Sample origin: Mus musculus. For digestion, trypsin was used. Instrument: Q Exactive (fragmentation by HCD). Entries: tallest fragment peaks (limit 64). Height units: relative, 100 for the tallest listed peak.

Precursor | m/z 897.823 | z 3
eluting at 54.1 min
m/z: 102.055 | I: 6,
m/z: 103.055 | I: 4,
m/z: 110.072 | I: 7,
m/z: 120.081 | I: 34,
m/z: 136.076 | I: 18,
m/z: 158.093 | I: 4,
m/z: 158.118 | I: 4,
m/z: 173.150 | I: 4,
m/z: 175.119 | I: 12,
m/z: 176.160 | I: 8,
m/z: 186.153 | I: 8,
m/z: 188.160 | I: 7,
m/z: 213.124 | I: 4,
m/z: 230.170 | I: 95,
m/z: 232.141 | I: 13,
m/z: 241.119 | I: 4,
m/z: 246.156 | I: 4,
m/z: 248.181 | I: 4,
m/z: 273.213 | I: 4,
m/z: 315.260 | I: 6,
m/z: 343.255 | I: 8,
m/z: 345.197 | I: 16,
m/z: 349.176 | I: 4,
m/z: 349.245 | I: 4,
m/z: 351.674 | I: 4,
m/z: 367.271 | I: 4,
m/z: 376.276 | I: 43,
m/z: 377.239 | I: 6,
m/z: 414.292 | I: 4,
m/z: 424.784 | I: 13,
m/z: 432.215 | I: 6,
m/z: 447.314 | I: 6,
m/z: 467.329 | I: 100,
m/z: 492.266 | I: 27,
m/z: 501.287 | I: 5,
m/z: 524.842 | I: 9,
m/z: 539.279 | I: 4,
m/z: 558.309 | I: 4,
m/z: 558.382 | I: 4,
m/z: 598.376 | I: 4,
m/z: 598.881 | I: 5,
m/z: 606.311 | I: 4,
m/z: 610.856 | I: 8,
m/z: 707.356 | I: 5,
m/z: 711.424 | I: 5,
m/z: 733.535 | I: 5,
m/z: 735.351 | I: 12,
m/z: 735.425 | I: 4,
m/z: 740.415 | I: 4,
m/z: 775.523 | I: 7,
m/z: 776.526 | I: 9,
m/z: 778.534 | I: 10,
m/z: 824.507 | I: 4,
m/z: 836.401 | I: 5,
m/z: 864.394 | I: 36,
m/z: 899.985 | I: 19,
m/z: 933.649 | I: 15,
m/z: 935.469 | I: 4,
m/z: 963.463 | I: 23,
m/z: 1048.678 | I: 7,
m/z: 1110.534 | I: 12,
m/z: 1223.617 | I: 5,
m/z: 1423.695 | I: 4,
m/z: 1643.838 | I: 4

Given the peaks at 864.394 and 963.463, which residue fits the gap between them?
The step is 99.069; valine (V) has residue mass 99.068 and matches it.

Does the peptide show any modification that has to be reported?
Affirmative: a TMT 6/10/11-plex tag on the N-terminus, deamidation on N14, a TMT 6/10/11-plex tag on K17 and a TMT 6/10/11-plex tag on K18.

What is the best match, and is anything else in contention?
- [+229.1629]-FDGGEEVFLSGEFN[+0.9840]SLK[+229.1629]K[+229.1629]: 0.99

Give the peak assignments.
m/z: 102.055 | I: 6 imm E,
m/z: 103.055 | I: 4 ?,
m/z: 110.072 | I: 7 ?,
m/z: 120.081 | I: 34 imm F,
m/z: 136.076 | I: 18 ?,
m/z: 158.093 | I: 4 ?,
m/z: 158.118 | I: 4 ?,
m/z: 173.150 | I: 4 ?,
m/z: 175.119 | I: 12 ?,
m/z: 176.160 | I: 8 ?,
m/z: 186.153 | I: 8 ?,
m/z: 188.160 | I: 7 ?,
m/z: 213.124 | I: 4 ?,
m/z: 230.170 | I: 95 whole tag,
m/z: 232.141 | I: 13 ?,
m/z: 241.119 | I: 4 ?,
m/z: 246.156 | I: 4 ?,
m/z: 248.181 | I: 4 ?,
m/z: 273.213 | I: 4 ?,
m/z: 315.260 | I: 6 ?,
m/z: 343.255 | I: 8 ?,
m/z: 345.197 | I: 16 ?,
m/z: 349.176 | I: 4 ?,
m/z: 349.245 | I: 4 a1,
m/z: 351.674 | I: 4 ?,
m/z: 367.271 | I: 4 y2²⁺,
m/z: 376.276 | I: 43 y1,
m/z: 377.239 | I: 6 b1,
m/z: 414.292 | I: 4 ?,
m/z: 424.784 | I: 13 ?,
m/z: 432.215 | I: 6 ?,
m/z: 447.314 | I: 6 ?,
m/z: 467.329 | I: 100 y4²⁺,
m/z: 492.266 | I: 27 b2,
m/z: 501.287 | I: 5 ?,
m/z: 524.842 | I: 9 y5²⁺,
m/z: 539.279 | I: 4 ?,
m/z: 558.309 | I: 4 ?,
m/z: 558.382 | I: 4 internal SLK[+229.1629],
m/z: 598.376 | I: 4 y6²⁺,
m/z: 598.881 | I: 5 y6²⁺ iso1,
m/z: 606.311 | I: 4 b4,
m/z: 610.856 | I: 8 ?,
m/z: 707.356 | I: 5 a5,
m/z: 711.424 | I: 5 ?,
m/z: 733.535 | I: 5 y2,
m/z: 735.351 | I: 12 b5,
m/z: 735.425 | I: 4 ?,
m/z: 740.415 | I: 4 ?,
m/z: 775.523 | I: 7 ?,
m/z: 776.526 | I: 9 ?,
m/z: 778.534 | I: 10 ?,
m/z: 824.507 | I: 4 ?,
m/z: 836.401 | I: 5 a6,
m/z: 864.394 | I: 36 b6,
m/z: 899.985 | I: 19 ?,
m/z: 933.649 | I: 15 y4,
m/z: 935.469 | I: 4 a7,
m/z: 963.463 | I: 23 b7,
m/z: 1048.678 | I: 7 y5,
m/z: 1110.534 | I: 12 b8,
m/z: 1223.617 | I: 5 b9,
m/z: 1423.695 | I: 4 ?,
m/z: 1643.838 | I: 4 ?

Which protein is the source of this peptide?
2,4-dienoyl-CoA reductase [(3E)-enoyl-CoA-producing], mitochondrial (Decr1, Q9CQ62), residues 299 to 316.

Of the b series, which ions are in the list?
b1, b2, b4, b5, b6, b7, b8 and b9.

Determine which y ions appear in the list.
y1, y2, y4, y5 and y6.